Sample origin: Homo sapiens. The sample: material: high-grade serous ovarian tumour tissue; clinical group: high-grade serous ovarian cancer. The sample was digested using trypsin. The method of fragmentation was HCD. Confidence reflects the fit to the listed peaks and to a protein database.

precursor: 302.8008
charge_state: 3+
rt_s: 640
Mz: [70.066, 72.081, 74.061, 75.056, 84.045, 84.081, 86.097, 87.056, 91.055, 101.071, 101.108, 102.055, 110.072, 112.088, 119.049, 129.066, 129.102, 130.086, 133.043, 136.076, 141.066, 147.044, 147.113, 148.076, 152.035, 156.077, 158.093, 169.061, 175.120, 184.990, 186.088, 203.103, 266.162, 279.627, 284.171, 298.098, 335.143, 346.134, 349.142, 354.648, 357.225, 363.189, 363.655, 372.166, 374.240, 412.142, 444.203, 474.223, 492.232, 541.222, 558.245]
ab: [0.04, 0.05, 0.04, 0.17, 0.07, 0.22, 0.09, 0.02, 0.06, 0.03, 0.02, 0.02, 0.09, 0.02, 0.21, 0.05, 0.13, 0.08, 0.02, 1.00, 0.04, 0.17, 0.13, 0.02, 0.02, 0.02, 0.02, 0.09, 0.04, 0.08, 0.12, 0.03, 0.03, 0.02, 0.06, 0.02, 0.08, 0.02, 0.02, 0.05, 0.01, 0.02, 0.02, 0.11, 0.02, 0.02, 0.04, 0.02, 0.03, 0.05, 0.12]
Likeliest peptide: YGQNC(cam)HK (high, 99%)
Mods: carbamidomethylation on C5 | Molecular formula: C37H55N13O12S | Theoretical neutral mass: 905.3814 Da | Explained intensity: 65% | Protein match: Protein phosphatase 1G (PPM1G, O15355) | Residues: 160-166 | Residues the ladder does not order: G2-Q3
Annotation: 74.061 y1^2+, 84.045 imm. Q-17, 84.081 imm. K-17, 87.056 imm. N, 101.071 imm. Q, 101.108 imm. K, 110.072 imm. H, 129.102 y1-18, 130.086 y1-17, 133.043 imm. C(cam), 136.076 imm. Y, 147.113 y1, 158.093 int. GQ-28, 186.088 int. GQ, 266.162 y2-18, 279.627 y4^2+, 284.171 y2, 298.098 int. C(cam)H, 335.143 y5-17^2+, 363.655 y6-17^2+, 372.166 y6^2+, 412.142 int. NC(cam)H, 444.203 y3, 541.222 y4-17, 558.245 y4